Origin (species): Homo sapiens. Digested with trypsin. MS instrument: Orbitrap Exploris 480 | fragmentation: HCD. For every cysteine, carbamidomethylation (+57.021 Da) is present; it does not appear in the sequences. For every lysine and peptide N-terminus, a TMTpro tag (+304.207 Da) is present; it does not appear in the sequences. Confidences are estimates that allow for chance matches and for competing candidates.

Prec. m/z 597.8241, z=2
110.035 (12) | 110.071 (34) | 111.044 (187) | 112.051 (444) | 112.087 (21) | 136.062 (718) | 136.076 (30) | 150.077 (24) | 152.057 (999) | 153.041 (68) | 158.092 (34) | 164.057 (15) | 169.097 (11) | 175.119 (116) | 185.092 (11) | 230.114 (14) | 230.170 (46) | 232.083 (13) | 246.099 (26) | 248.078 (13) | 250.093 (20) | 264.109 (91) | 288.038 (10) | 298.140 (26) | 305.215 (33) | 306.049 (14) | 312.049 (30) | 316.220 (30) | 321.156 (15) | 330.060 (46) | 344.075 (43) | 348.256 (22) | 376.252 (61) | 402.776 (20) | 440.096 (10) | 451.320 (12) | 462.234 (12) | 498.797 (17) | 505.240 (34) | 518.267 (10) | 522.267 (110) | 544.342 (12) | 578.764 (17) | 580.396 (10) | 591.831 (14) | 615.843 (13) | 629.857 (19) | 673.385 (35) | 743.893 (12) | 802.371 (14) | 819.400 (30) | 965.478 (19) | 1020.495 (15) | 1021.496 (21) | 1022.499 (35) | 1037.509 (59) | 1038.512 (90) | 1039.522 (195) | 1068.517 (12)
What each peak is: R-NH3 immonium 112.09; Y immonium 136.08; y1-NH3 158.09; y1 175.12; cleaved tag 305.22; y2-NH3 321.16; a1 348.26; b1 376.25; y4-NH3 505.24; y4 522.27; b3 544.34; b4 673.39; y7-NH3 802.37; y7 819.40
Peptide: APAEPSYR, probability 90%
Mass error: -2.4 ppm; Explained intensity: 14%; Cleavages seen: 4 of 7; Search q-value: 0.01; Protein match: Histone-lysine N-methyltransferase SETDB1 (SETDB1, Q15047); Residues: 558-565; Organism: Homo sapiens